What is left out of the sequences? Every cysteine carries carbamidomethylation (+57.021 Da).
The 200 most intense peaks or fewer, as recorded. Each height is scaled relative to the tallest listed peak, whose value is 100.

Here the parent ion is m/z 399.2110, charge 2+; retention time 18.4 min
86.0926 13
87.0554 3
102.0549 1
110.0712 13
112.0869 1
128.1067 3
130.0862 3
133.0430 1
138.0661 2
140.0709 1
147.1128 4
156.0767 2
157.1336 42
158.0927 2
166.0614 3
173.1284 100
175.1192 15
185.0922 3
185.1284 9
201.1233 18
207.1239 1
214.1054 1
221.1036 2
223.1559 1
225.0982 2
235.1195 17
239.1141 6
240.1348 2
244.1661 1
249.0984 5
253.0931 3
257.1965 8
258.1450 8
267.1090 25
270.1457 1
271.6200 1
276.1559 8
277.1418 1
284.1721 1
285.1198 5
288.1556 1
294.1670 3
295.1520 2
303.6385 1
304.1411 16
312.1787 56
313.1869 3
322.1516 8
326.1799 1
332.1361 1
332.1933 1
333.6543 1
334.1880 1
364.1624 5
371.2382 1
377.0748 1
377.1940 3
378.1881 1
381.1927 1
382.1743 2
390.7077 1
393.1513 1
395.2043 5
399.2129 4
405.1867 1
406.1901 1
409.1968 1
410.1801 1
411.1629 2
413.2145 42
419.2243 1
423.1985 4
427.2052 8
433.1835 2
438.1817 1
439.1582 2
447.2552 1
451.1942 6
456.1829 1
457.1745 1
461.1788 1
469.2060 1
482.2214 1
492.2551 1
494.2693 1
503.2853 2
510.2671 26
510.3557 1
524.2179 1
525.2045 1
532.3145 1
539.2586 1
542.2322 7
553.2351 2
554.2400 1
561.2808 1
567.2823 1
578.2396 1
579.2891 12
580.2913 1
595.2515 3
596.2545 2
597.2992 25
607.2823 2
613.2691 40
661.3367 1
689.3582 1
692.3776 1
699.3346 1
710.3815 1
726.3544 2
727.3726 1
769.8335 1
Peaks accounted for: imm. E 102.0549, imm. H 110.0712, y1-NH3 130.0862, y1 147.1128, a2 173.1284, int. SP 185.0922, b2 201.1233, int. PH-CO 207.1239, int. PH 235.1195, int. HE-CO 239.1141, int. HE-H2O 249.0984, y2-H2O 258.1450, int. HE 267.1090, b3-H2O 270.1457, y2 276.1559, b3 288.1556, int. SPH-H2O 304.1411, int. SPH 322.1516, int. PHE 364.1624, y3-H2O 395.2043, parent^2 399.2129, y3 413.2145, int. SPHE 451.1942, y4-H2O 492.2551, y4 510.2671, y5-H2O 579.2891, y5-H2O 13C 580.2913, y5 597.2992, y6-H2O 692.3776, y6 710.3815
Proposed peptide: SLSPHEK, probability 99%
Molecular formula: C34H56N10O12
Explained intensity: 55%
Stretches of unproven order: none
Probably co-isolated: AIADDHR [z=2] - y1 175.1192, b2 185.1284, y2 312.1787, y3 427.2052, y4 542.2322, y5 613.2691, y6 726.3544

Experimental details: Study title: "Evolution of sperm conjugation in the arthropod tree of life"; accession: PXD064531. The sample: organism: Cuerna striata; material: spermatostyles (pooled from several males); extract: SDS-PAGE gel slice, in-gel tryptic digest; fraction: gel slice 2. Proteolysis: trypsin. Instrument: Orbitrap Fusion Lumos.